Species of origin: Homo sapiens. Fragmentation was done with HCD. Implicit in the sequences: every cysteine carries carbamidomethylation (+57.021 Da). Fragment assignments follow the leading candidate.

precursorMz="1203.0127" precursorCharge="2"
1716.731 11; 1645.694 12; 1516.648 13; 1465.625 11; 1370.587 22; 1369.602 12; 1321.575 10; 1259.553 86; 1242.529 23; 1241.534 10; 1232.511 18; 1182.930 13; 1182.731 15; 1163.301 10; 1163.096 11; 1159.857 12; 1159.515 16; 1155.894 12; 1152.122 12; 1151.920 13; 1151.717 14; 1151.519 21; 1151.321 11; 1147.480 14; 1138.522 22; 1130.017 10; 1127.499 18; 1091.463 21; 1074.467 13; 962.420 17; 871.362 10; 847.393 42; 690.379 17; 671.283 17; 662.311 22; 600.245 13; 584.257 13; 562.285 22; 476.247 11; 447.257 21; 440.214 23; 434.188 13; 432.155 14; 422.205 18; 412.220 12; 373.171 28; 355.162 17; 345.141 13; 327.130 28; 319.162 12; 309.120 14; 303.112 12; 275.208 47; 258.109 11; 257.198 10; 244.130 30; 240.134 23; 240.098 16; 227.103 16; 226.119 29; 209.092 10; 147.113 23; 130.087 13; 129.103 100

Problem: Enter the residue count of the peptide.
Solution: It contains 22 residues.

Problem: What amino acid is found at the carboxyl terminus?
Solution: N (asparagine).

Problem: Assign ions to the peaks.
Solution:
b2-H2O: 240.098
y2-NH3: 244.130
b2: 258.109
internal CAA: 303.112
b3-H2O: 327.130
b3: 345.141
internal EQP: 355.162
internal CAAE: 432.155
b4-H2O: 440.214
y4: 476.247
b5-H2O: 600.245
y6: 662.311
b6-H2O: 671.283
y8: 847.393
b8-H2O: 871.362
y9: 962.420
y20^2: 1074.467
y10: 1091.463
y12-H2O: 1241.534
y12-NH3: 1242.529
y12: 1259.553
y13-H2O: 1369.602
y13-NH3: 1370.587
y14: 1516.648
y15: 1645.694
y16: 1716.731

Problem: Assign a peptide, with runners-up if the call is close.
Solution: EQSICAAEEQPAEDGQGETNKN
Confidence: 0.99

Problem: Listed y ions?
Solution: y4, y6, y8, y9, y10, y12, y14, y15, y16 and y20.

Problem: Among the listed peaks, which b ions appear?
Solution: b2 and b3.

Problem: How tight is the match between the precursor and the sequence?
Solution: The calculated m/z comes out at 1203.0115, for an error of +1.0 ppm.